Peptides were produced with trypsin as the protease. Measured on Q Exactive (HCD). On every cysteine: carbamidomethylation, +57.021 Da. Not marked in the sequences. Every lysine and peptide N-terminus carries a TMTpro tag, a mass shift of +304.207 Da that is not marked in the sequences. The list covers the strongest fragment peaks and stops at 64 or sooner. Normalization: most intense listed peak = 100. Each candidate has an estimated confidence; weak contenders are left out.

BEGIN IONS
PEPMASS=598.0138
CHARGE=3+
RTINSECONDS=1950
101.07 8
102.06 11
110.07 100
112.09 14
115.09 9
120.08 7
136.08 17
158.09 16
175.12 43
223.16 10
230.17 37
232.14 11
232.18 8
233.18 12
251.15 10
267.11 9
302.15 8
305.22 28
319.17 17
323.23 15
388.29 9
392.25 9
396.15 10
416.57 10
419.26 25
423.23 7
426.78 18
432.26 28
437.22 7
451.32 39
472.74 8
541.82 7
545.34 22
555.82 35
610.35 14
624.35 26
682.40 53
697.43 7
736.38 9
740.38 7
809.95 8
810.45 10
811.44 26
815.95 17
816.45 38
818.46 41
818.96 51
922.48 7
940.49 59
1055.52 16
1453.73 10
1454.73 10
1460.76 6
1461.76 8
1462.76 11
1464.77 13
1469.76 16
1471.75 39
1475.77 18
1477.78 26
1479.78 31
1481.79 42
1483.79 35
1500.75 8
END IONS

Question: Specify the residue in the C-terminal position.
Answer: Arginine, written R.

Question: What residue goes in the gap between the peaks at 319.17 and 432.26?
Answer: Taking the difference yields 113.09, in agreement with leucine or isoleucine (L/I), residue mass 113.08.

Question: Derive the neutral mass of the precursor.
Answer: With 1.00728 as the proton mass, (m/z − 1.00728) × 3 = 1791.020 Da.

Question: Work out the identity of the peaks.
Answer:
- y1, 175.12
- y2, 232.14
- y3, 319.17
- y4, 432.26
- y5, 545.34
- y6, 682.40
- y7, 811.44
- y8, 940.49
- y9, 1055.52
- b2^2, 426.78
- b4^2, 555.82
- b5^2, 624.35
- y1-NH3, 158.09
- y3-NH3, 302.15
- y8-H2O, 922.48
- int. EEH, 396.15
- imm. E, 102.06
- imm. H, 110.07
- imm. R-NH3, 112.09
- intact tag, 305.22

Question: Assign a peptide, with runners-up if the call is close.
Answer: KDEEHILSGR (prob. 0.99)

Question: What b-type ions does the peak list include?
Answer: b2, b4 and b5.

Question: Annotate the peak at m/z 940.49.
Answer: m/z 940.49 = y8; the last 8 residues (EEHILSGR), charge 1+.

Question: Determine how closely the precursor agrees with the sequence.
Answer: Expected m/z 598.0118; deviation +3.3 ppm.